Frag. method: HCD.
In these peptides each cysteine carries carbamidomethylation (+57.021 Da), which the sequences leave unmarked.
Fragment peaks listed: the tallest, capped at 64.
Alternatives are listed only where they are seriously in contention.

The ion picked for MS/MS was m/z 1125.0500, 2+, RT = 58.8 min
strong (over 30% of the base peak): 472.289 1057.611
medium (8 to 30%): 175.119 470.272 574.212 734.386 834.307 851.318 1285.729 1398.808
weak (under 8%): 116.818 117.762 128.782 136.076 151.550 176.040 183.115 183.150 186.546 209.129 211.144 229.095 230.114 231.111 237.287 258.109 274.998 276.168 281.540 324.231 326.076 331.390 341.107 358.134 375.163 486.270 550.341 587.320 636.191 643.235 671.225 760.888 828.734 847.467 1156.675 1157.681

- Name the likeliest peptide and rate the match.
  SENNENYIEVPLIFDPVTR - very likely, 90%

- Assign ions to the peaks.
  - immonium Y, 136.076
- y1, 175.119
- PL-CO internal, 183.150
- PL internal, 211.144
- NN internal, 229.095
- y2, 276.168
- PLI internal, 324.231
- ENN internal, 358.134
- y4, 472.289
- b5, 574.212
- y5, 587.320
- b6-NH3, 671.225
- y6, 734.386
- y7, 847.467
- b7, 851.318
- y9, 1057.611
- y10, 1156.675
- y10 13C, 1157.681
- y11, 1285.729
- y12, 1398.808

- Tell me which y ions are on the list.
  y1, y2, y4, y5, y6, y7, y9, y10, y11 and y12.

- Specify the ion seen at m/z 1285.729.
  m/z 1285.729 is labelled y11, which refers to the last 11 residues (EVPLIFDPVTR), charge 1+.

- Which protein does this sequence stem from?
  Interleukin-1 receptor type 2 (IL1R2, P27930), residues 299 to 317.

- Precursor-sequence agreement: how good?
  With a calculated m/z of 1125.0579, the error comes to -7.0 ppm.